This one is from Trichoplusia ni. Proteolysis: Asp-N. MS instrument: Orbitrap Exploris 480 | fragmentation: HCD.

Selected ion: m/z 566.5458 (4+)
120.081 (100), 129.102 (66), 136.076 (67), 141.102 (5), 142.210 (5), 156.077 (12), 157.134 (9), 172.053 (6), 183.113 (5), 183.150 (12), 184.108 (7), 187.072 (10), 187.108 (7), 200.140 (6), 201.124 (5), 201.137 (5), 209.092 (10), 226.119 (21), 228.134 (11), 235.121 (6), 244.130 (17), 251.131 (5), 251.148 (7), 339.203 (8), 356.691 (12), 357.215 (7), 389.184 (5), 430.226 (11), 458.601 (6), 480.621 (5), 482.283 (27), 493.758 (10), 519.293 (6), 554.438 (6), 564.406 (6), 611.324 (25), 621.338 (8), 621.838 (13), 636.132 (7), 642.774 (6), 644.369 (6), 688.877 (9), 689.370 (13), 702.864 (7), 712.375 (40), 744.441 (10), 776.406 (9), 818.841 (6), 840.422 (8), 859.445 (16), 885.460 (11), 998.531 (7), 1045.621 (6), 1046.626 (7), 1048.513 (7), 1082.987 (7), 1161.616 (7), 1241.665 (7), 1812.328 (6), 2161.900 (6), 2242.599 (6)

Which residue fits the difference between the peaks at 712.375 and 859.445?
They sit 147.070 apart, and that matches phenylalanine (F) (residue mass 147.068).

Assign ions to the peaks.
156.077 -> y1+ +H | 482.283 -> y4+ +ARV | 611.324 -> y5+ +E | 712.375 -> y6+ +T | 356.691 -> y6++ | 859.445 -> y7+ +F | 430.226 -> y7++ | 840.422 -> y14++ | 244.130 -> b2+ +DK | 357.215 -> b3+ +L | 519.293 -> b9++ | 1241.665 -> b11+ +FG | 621.338 -> b11++ | 702.864 -> b12++ +Y | 776.406 -> b13++ +F | 226.119 -> b2-H2O+ | 339.203 -> b3-H2O+ | 200.140 -> int LN-CO | 228.134 -> int LN | 120.081 -> F immonium | 136.076 -> Y immonium

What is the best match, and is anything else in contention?
1) DKLNIERPAFGYFTEARVH (near certain)

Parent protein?
NADH dehydrogenase [ubiquinone] 1 alpha subcomplex subunit 8 (LOC113504103, A0A7E5WMV1), residues 116 to 134.

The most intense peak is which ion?
m/z 120.081 is due to F immonium, that is, the immonium ion of phenylalanine.